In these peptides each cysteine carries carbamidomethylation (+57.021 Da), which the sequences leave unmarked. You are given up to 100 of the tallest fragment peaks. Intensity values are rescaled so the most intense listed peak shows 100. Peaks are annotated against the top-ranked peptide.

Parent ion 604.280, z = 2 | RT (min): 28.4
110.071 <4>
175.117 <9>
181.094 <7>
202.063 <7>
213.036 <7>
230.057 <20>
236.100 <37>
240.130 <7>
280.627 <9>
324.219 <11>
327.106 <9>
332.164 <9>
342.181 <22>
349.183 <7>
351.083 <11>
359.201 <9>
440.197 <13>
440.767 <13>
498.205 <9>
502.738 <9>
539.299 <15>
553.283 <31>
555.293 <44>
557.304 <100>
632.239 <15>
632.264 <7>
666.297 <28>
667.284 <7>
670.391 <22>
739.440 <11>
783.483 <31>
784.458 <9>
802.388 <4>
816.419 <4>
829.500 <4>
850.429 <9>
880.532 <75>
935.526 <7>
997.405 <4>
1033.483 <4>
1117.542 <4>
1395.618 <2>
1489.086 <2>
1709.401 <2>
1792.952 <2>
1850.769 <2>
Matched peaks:
m/z 175.117: y1
m/z 230.057: b2-H3PO4
m/z 327.106: b3-H3PO4
m/z 342.181: y3-NH3
m/z 359.201: y3
m/z 440.197: b4-H3PO4
m/z 440.767: y8(2+)
m/z 539.299: y5-H2O
m/z 553.283: b5-H3PO4
m/z 555.293: precursor-H3PO4(2+)
m/z 557.304: y5
m/z 670.391: y6
m/z 783.483: y7
m/z 880.532: y8
Top candidate: S[+79.9663]CPLLPTPSR
ID confidence: very high
Formula: C48H83N14O18PS | Calculated mass: 1206.5468 Da | Intensity explained: 61% | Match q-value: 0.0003 | Order not shown by the fragments: S1-C2, P6-T7, P8-S9

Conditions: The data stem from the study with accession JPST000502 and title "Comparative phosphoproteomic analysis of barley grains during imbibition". Sample conditions: organism: Hordeum vulgare; strain: Golden Promise; material: embryo; extract: phosphopeptide enrichment (HAMMOC, titania). Proteins were digested with trypsin. Instrument for these spectra: TripleTOF 5600.